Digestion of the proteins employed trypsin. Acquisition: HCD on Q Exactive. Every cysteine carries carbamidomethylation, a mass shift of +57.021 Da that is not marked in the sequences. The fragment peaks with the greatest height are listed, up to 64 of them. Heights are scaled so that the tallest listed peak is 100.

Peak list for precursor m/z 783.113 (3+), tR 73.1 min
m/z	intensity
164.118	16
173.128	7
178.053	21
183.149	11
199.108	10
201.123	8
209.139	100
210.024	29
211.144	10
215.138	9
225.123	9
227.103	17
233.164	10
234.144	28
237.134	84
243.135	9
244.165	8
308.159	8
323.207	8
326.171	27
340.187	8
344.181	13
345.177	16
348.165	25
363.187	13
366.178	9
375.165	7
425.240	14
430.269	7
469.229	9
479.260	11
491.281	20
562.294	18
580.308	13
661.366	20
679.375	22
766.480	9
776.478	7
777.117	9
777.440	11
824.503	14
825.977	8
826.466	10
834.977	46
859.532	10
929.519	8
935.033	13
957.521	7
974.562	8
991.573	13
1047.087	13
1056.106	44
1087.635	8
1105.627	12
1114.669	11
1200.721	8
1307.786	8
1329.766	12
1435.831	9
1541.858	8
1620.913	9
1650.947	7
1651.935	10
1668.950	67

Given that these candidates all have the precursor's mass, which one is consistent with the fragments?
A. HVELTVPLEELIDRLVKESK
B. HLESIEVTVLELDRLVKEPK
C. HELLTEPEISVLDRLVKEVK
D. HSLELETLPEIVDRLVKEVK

A, peptide HVELTVPLEELIDRLVKESK.

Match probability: 99%
Labelled peaks:
- a2, 209.14
- b2, 237.13
- y14, 1668.95
- y14^2+, 834.98
- y18^2+, 1056.11
- y2, 234.14
- internal ELT-H2O, 326.17
- b3-H2O, 348.17
- b6, 679.38
- b6-H2O, 661.37
- y4, 491.28
- b5-H2O, 562.29
- y3-H2O, 345.18
- y16^2+, 935.03
- internal ELT, 344.18
- y18-H2O^2+, 1047.09
- y3, 363.19
- y17^2+, 991.57
- b5, 580.31
- y19^2+, 1105.63
- y11, 1329.77
- internal PL-CO, 183.15
- b4, 479.26
- p-NH3^3+, 777.44
- y14-NH3, 1651.94
- y14-NH3^2+, 826.47
- y7, 859.53
- internal PL, 211.14
- internal EL, 243.14
- internal LT, 215.14
- internal EL-H2O, 225.12
- b3, 366.18
- internal PLEE, 469.23
- p-H2O^3+, 777.12
- y14-H2O^2+, 825.98
- y10, 1200.72
- y8, 974.56
- b6^2+, 340.19
- internal TV, 201.12
- y9, 1087.64
- y7^2+, 430.27
- y14-H2O, 1650.95
- y8-NH3, 957.52
- internal TV-CO, 173.13